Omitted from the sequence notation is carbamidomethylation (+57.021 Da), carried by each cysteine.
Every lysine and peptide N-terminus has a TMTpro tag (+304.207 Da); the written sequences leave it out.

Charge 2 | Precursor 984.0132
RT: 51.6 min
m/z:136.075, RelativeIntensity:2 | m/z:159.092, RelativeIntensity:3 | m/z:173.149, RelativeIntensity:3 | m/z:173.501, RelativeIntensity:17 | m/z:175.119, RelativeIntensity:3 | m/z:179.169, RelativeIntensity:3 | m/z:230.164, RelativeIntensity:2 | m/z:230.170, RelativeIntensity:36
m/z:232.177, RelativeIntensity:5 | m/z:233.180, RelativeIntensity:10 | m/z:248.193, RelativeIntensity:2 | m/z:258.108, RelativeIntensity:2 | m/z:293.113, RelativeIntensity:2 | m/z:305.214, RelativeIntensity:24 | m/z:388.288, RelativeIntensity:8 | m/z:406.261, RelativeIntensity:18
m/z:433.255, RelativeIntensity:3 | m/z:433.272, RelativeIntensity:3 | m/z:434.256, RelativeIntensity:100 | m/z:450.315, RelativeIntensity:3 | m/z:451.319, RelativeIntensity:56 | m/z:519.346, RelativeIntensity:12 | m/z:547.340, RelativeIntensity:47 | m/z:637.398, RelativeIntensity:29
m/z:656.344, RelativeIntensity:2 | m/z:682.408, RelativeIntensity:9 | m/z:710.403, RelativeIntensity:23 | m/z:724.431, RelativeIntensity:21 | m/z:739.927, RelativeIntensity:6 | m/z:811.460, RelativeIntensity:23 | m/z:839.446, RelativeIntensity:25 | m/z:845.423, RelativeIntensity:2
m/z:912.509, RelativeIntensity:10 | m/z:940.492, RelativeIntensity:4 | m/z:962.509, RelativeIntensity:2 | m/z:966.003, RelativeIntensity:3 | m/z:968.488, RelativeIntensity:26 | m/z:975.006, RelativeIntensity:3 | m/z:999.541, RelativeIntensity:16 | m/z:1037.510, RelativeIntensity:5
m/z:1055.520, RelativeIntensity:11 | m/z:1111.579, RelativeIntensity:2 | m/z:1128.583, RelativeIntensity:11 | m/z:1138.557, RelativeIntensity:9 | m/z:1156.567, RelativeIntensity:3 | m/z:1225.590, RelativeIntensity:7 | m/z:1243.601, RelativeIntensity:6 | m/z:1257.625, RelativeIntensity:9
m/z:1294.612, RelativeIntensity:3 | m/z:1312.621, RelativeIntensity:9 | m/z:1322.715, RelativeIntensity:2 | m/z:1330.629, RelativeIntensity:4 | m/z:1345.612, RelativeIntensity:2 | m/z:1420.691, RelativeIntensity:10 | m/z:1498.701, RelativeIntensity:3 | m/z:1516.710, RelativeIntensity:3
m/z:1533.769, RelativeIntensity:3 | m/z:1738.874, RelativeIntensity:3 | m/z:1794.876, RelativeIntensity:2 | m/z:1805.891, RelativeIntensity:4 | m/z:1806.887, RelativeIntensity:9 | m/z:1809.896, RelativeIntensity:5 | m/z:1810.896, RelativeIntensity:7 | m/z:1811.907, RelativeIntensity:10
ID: EIYEESTSSWK, 99%
Calculated monoisotopic mass: 1966.0181 Da; Precursor error: -3.2 ppm; Intensity explained: 77%; Cleavages seen: 10 of 10; From protein: Molybdopterin synthase catalytic subunit (Mocs2, Q6AY59); Position in protein: 179-189; Protein's organism: Rattus norvegicus; Measured neutral mass: 1966.012 Da
Annotated peaks:
m/z:136.075, RelativeIntensity:2, ann:Imm-Y | m/z:159.092, RelativeIntensity:3, ann:Imm-W | m/z:173.149, RelativeIntensity:3, ann:unknown | m/z:173.501, RelativeIntensity:17, ann:unknown | m/z:175.119, RelativeIntensity:3, ann:unknown | m/z:179.169, RelativeIntensity:3, ann:unknown | m/z:230.164, RelativeIntensity:2, ann:unknown | m/z:230.170, RelativeIntensity:36, ann:unknown
m/z:232.177, RelativeIntensity:5, ann:unknown | m/z:233.180, RelativeIntensity:10, ann:unknown | m/z:248.193, RelativeIntensity:2, ann:unknown | m/z:258.108, RelativeIntensity:2, ann:unknown | m/z:293.113, RelativeIntensity:2, ann:int YE | m/z:305.214, RelativeIntensity:24, ann:intact tag | m/z:388.288, RelativeIntensity:8, ann:unknown | m/z:406.261, RelativeIntensity:18, ann:a1
m/z:433.255, RelativeIntensity:3, ann:unknown | m/z:433.272, RelativeIntensity:3, ann:unknown | m/z:434.256, RelativeIntensity:100, ann:b1 | m/z:450.315, RelativeIntensity:3, ann:unknown | m/z:451.319, RelativeIntensity:56, ann:y1 | m/z:519.346, RelativeIntensity:12, ann:a2 | m/z:547.340, RelativeIntensity:47, ann:b2 | m/z:637.398, RelativeIntensity:29, ann:y2
m/z:656.344, RelativeIntensity:2, ann:unknown | m/z:682.408, RelativeIntensity:9, ann:a3 | m/z:710.403, RelativeIntensity:23, ann:b3 | m/z:724.431, RelativeIntensity:21, ann:y3 | m/z:739.927, RelativeIntensity:6, ann:unknown | m/z:811.460, RelativeIntensity:23, ann:y4 | m/z:839.446, RelativeIntensity:25, ann:b4 | m/z:845.423, RelativeIntensity:2, ann:unknown
m/z:912.509, RelativeIntensity:10, ann:y5 | m/z:940.492, RelativeIntensity:4, ann:a5 | m/z:962.509, RelativeIntensity:2, ann:unknown | m/z:966.003, RelativeIntensity:3, ann:unknown | m/z:968.488, RelativeIntensity:26, ann:b5 | m/z:975.006, RelativeIntensity:3, ann:parent-H2O++ | m/z:999.541, RelativeIntensity:16, ann:y6 | m/z:1037.510, RelativeIntensity:5, ann:b6-H2O
m/z:1055.520, RelativeIntensity:11, ann:b6 | m/z:1111.579, RelativeIntensity:2, ann:unknown | m/z:1128.583, RelativeIntensity:11, ann:y7 | m/z:1138.557, RelativeIntensity:9, ann:b7-H2O | m/z:1156.567, RelativeIntensity:3, ann:b7 | m/z:1225.590, RelativeIntensity:7, ann:b8-H2O | m/z:1243.601, RelativeIntensity:6, ann:b8 | m/z:1257.625, RelativeIntensity:9, ann:y8
m/z:1294.612, RelativeIntensity:3, ann:unknown | m/z:1312.621, RelativeIntensity:9, ann:b9-H2O | m/z:1322.715, RelativeIntensity:2, ann:unknown | m/z:1330.629, RelativeIntensity:4, ann:b9 | m/z:1345.612, RelativeIntensity:2, ann:unknown | m/z:1420.691, RelativeIntensity:10, ann:y9 | m/z:1498.701, RelativeIntensity:3, ann:b10-H2O | m/z:1516.710, RelativeIntensity:3, ann:b10
m/z:1533.769, RelativeIntensity:3, ann:y10 | m/z:1738.874, RelativeIntensity:3, ann:unknown | m/z:1794.876, RelativeIntensity:2, ann:unknown | m/z:1805.891, RelativeIntensity:4, ann:unknown | m/z:1806.887, RelativeIntensity:9, ann:unknown | m/z:1809.896, RelativeIntensity:5, ann:unknown | m/z:1810.896, RelativeIntensity:7, ann:unknown | m/z:1811.907, RelativeIntensity:10, ann:unknown

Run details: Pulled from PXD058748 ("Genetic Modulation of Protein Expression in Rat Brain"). Sample organism: Rattus norvegicus. The sample: material: whole brain. The digestion used trypsin. Mass spectrometer: Orbitrap Fusion. Fragmentation method: HCD.